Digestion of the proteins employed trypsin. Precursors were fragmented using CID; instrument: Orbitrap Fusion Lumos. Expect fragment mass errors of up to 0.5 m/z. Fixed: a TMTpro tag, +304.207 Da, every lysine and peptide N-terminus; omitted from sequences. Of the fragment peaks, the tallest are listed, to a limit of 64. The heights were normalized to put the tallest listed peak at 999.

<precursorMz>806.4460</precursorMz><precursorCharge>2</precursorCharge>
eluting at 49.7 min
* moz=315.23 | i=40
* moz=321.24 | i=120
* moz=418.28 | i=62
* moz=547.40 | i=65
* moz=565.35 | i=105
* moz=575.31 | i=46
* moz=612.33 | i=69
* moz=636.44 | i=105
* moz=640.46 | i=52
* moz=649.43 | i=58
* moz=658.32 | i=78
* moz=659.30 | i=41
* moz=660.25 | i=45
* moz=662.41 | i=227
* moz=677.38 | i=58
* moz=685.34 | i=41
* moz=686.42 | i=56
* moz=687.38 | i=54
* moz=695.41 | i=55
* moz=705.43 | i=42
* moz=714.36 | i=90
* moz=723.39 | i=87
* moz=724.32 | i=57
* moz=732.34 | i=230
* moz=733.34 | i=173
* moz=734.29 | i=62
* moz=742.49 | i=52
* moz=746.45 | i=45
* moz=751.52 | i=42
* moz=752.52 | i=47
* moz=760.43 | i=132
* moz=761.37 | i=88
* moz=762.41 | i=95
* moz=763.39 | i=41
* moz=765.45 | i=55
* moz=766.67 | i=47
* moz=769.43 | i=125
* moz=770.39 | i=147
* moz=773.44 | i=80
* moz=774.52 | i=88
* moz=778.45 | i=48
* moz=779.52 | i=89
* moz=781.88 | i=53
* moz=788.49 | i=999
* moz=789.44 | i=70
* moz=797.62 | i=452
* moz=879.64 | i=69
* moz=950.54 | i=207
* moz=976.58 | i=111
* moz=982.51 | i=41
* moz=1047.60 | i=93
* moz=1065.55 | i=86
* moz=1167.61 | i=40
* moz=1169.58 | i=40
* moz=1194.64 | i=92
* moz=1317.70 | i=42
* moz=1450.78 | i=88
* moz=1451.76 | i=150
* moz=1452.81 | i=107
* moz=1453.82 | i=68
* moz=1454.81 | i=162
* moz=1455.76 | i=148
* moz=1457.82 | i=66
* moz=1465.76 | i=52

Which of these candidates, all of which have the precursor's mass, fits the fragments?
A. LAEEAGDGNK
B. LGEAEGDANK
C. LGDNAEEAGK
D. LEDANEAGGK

Option D, LEDANEAGGK. Looking at matched b and y ions, we get 4 for A, 7 for B, 2 for C and 13 for D.

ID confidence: 99%
Matched peaks:
* 418.28 = b1
* 565.35 = y3
* 636.44 = y4
* 662.41 = b3
* 705.43 = a4
* 765.45 = y5
* 797.62 = p-H2O++
* 879.64 = y6
* 950.54 = y7
* 976.58 = b6
* 1047.60 = b7
* 1065.55 = y8
* 1194.64 = y9